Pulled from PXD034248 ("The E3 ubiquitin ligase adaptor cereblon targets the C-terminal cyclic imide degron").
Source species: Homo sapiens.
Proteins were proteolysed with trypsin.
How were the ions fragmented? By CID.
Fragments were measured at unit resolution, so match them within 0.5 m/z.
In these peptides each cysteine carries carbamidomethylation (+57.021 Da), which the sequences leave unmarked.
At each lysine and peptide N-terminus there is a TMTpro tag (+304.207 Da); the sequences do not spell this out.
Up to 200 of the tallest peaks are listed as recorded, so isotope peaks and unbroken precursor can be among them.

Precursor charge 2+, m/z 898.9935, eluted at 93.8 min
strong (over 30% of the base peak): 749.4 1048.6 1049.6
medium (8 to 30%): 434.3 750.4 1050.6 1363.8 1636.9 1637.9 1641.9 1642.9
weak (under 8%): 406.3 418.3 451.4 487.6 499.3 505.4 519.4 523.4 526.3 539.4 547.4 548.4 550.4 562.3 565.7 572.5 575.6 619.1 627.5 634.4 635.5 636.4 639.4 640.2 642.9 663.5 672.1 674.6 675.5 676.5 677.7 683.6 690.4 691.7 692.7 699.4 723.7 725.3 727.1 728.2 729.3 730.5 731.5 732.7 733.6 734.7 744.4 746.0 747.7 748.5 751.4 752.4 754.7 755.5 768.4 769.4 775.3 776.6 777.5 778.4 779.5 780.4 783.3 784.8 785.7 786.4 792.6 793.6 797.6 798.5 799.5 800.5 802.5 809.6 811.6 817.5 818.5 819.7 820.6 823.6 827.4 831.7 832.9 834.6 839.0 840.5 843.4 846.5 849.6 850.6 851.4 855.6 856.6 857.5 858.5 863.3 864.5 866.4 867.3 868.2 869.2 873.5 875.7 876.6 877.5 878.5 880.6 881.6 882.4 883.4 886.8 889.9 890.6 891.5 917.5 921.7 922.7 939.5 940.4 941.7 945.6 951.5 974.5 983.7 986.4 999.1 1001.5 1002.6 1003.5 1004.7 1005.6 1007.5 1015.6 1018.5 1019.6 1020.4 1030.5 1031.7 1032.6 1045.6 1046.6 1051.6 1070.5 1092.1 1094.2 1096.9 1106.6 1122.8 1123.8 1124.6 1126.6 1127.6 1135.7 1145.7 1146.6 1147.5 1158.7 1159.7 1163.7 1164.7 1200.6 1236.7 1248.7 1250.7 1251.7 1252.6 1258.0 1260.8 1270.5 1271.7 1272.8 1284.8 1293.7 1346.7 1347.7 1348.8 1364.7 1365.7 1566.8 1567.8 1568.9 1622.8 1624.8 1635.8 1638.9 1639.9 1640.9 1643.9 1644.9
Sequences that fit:
  ELSDPAGAIIYTSR (0.99)
Mods: only the fixed ones | Formula: C73[13C]7H130N18[15N]2O26 | Precursor mass error: +4.7 ppm | Explained intensity: 49% | Bonds covered: 9 of 13 | Source protein: Phosphoribosylformylglycinamidine synthase (PFAS, O15067) | Position in protein: 528-541 | Organism: Homo sapiens
Annotated peaks: 406.3 is a1; 434.3 is b1; 526.3 is y4; 547.4 is b2; 548.4 is b2+i; 634.4 is b3; 635.5 is b3+i; 639.4 is y5; 640.2 is y5+i; 731.5 is b4-H2O; 749.4 is b4; 750.4 is b4+i; 818.5 is a5; 823.6 is y7; 880.6 is y8; 881.6 is y8+i; 1030.5 is y10-H2O; 1031.7 is y10-H2O+i; 1045.6 is b8; 1046.6 is b8+i; 1048.6 is y10; 1049.6 is y10+i; 1146.6 is y11-NH3; 1147.5 is y11-NH3+i; 1158.7 is b9; 1159.7 is b9+i; 1163.7 is y11; 1164.7 is y11+i; 1250.7 is y12; 1251.7 is y12+i; 1271.7 is b10; 1272.8 is b10+i; 1363.8 is y13; 1364.7 is y13+i